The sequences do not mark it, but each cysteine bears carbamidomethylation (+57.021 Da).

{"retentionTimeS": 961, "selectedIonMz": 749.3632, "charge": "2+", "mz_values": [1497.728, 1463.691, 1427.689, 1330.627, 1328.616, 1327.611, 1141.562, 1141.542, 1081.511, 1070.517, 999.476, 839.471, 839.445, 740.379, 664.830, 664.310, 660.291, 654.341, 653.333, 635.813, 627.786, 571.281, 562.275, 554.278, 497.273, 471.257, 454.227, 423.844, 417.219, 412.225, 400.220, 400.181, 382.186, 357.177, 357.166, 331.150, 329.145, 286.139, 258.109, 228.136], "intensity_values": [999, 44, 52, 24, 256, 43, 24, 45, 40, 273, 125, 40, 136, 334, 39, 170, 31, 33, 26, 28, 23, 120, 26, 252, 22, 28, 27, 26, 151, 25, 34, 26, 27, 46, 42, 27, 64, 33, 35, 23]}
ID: AVGEAACVSVHGANR [99%]
Modified residues: only the fixed ones
Formula: C60H100N22O21S
Precursor mass error: -2.4 ppm
Intensity explained: 77%
Cleavages seen: 9 of 14
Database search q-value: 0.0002
Measured neutral mass: 1496.712 Da
Cleavage: one end was not made by the enzyme
Order not fixed by the main ion series: A1-V2, S9-V10, G12-R15
Peaks accounted for:
y4 417.219
y5 554.278
y7 740.379
y8 839.445
y9 999.476
y10 1070.517
y11 1141.562
y11(2+) 571.281
y12(2+) 635.813
y13 1327.611
y13(2+) 664.310
b3 228.136
b4 357.177
b11 1081.511
y11-H2O(2+) 562.275
p 1497.728
internal-GEA 258.109
internal-VGE 286.139
internal-GEAA 329.145

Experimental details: Biological source: Caulobacter vibrioides NA1000. The enzyme used for digestion was trypsin. Tandem mass spectra were obtained on timsTOF Pro.